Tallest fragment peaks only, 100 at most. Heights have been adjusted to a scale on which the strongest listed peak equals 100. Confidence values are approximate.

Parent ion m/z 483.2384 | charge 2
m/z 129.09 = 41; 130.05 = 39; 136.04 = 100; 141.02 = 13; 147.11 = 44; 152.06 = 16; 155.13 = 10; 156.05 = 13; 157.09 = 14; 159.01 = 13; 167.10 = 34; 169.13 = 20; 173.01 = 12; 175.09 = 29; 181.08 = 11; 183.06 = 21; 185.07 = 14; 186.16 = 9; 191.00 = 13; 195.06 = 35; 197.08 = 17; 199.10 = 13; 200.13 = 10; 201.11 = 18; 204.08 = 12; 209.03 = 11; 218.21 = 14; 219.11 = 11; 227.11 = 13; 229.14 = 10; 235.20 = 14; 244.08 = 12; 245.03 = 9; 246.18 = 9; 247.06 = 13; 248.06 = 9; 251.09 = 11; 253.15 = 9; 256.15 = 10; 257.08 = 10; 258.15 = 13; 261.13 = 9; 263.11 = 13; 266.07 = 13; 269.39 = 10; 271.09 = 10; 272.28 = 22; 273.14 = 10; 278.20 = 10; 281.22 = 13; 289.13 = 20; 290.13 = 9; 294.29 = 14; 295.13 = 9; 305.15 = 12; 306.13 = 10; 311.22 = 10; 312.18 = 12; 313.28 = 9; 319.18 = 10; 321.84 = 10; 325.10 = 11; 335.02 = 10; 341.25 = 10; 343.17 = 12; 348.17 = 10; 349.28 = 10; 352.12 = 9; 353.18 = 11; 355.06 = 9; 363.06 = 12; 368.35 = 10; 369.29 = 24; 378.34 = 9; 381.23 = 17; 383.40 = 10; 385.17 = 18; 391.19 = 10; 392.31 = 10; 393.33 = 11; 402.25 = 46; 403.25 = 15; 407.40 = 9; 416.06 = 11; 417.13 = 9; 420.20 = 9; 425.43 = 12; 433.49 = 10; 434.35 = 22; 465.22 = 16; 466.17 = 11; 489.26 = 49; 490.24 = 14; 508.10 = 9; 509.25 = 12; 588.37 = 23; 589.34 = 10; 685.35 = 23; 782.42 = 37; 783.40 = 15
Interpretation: LS(+79.97)PVSPSAK
Estimated confidence: 0.99
Elemental formula: C39H69N10O16P
Calculated monoisotopic mass: 964.4631 Da
Precursor mass error: -0.8 ppm
Share of listed intensity explained: 21%
Backbone bonds with an ion: 7 of 8
Protein's organism: Mus musculus
Measured neutral mass: 964.462 Da
Annotation: 129.09 (y1-H2O), 147.11 (y1), 183.06 (b2-H3PO4), 218.21 (y2), 253.15 (a2), 263.11 (b2-H2O), 305.15 (y3), 402.25 (y4), 403.25 (y4 isotope), 489.26 (y5), 490.24 (y5 isotope), 588.37 (y6), 589.34 (y6 isotope), 685.35 (y7)

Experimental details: The sample was prepared from Mus musculus. What were the spectra measured on? Orbitrap Fusion Lumos. Fragment tolerance: 0.5 m/z.